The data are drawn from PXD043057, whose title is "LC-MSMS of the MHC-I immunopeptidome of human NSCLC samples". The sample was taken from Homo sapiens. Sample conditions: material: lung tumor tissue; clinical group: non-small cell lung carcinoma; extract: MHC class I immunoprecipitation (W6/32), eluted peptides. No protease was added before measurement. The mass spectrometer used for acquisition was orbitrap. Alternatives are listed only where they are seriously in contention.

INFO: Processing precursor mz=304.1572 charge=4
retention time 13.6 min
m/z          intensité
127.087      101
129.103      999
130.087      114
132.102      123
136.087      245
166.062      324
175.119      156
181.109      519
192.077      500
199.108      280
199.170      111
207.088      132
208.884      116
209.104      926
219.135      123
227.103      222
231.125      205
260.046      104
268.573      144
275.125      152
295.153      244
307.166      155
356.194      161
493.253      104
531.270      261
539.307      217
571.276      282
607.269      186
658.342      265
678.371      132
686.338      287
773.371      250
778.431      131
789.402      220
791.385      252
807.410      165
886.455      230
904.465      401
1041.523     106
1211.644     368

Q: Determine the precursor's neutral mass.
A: First m/z − 1.00728, then × 4: 1212.600 Da.

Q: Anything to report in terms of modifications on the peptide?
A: Nope.

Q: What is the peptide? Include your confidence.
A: TAHPEGKHHSL (99%)

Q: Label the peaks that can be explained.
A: {"y1": 132.10, "y2": 219.14, "y3": 356.19, "y4": 493.25, "y6": 678.37, "y7-H2O": 789.40, "y7": 807.41, "y8-H2O": 886.46, "y8": 904.47, "y9": 1041.52}

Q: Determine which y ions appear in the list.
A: y1, y2, y3, y4, y6, y7, y8 and y9.